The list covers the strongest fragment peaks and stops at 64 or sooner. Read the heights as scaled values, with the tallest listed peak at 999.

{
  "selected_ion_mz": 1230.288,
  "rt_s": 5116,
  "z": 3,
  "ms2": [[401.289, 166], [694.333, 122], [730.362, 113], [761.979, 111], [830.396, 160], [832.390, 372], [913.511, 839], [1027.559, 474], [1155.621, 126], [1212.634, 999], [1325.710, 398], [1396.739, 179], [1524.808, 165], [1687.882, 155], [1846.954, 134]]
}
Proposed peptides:
1. IAWFGGAEPVTAEGAMALASAYQAIGQNPQATDLIR - 0.90
Calculated monoisotopic mass: 3687.8355 Da
Share of listed intensity explained: 86%
Cleavages seen: 10 of 35
From protein: Soluble lytic murein transglycosylase SdpA (sdpA, A0A0H3C7P1)
Termini: one end was not made by the enzyme
Order not fixed by the main ion series: I1-E8, P9-A21, P29-D33, L34-R36
Fragment annotation:
1212.634 y11+
913.511 y8+
1027.559 y9+
1325.710 y12+
832.390 b8+
1396.739 y13+
401.289 y3+
1524.808 y14+
1687.882 y15+
1155.621 y10+

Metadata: The origin of the sample is Caulobacter vibrioides. Formaldehyde-crosslinked cells grown in M2G with xylose were lysed (French press, Triton X-100), anti-FLAG magnetic bead pull-down, on-bead trypsin digestion, C18 cleanup, LC-MS/MS on Q Exactive Plus. Recorded for this sample: strain: NA1000 derivative; material: cells; extract: anti-FLAG co-immunoprecipitation after formaldehyde crosslinking. The enzyme used for digestion was trypsin. Acquired on Q Exactive Plus with HCD.